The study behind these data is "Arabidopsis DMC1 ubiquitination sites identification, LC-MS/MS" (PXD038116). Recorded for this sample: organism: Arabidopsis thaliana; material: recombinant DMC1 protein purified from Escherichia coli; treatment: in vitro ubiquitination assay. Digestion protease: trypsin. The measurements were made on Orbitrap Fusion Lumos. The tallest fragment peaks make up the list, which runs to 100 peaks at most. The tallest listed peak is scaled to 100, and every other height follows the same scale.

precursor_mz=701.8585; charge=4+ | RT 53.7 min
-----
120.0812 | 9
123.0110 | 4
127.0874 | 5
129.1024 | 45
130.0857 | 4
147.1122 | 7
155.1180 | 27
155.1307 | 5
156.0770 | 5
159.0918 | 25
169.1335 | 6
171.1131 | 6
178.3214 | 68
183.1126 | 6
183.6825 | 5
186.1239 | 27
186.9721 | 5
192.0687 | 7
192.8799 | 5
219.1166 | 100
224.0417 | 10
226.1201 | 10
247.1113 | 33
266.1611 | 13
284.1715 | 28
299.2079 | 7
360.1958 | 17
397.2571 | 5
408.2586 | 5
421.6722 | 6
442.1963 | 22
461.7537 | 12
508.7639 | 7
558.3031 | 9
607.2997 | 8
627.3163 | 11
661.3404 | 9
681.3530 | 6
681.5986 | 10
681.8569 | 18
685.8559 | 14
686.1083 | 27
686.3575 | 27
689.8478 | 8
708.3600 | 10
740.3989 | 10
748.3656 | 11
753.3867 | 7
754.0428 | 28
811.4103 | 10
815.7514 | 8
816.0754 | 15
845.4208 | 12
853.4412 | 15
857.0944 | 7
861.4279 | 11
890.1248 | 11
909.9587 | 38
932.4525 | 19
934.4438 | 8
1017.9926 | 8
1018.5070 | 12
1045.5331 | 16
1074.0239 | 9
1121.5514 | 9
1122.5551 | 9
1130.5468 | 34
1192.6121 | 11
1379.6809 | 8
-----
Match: M(+15.99)VLGKPQTDPTLEWFLSHC(+71.04)HIHK
Chance of being right: 99%
Other contenders: -
Molecular formula: C127H194N34O34S2; Error: +3.9 ppm; Cleavages seen: 15 of 22; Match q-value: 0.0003; Precursor neutral mass: 2803.405 Da
Interpreted peaks:
- 147.1122: y1
- 284.1715: y2
- 397.2571: y3
- 708.3600: y5
- 845.4208: y6
- 932.4525: y7
- 1045.5331: y8
- 1192.6121: y9
- 689.8478: y10²⁺
- 861.4279: y13²⁺
- 909.9587: y14²⁺
- 1017.9926: y16²⁺
- 1130.5468: y18²⁺
- 754.0428: y18³⁺
- 815.7514: y20³⁺
- 853.4412: y21³⁺
- 247.1113: b2
- 360.1958: b3
- 129.1024: y1-H2O
- 130.0857: y1-NH3
- 266.1611: y2-H2O
- 1121.5514: y18-H2O²⁺
- 183.1126: b2-CH4SO
- 753.3867: b7-NH3
- 219.1166: a2
- 685.8559: parent-CH4SO⁴⁺
- 171.1131: internal LG
- 186.1239: internal GK
- 226.1201: internal PQ
- 299.2079: internal LGK
- 442.1963: internal PQTD
- 627.3163: internal PTLEW
- 120.0812: immonium F
- 159.0918: immonium W
- 686.1083: parent-CH4SO⁴⁺ isotope
- 686.3575: parent-CH4SO⁴⁺ 2nd isotope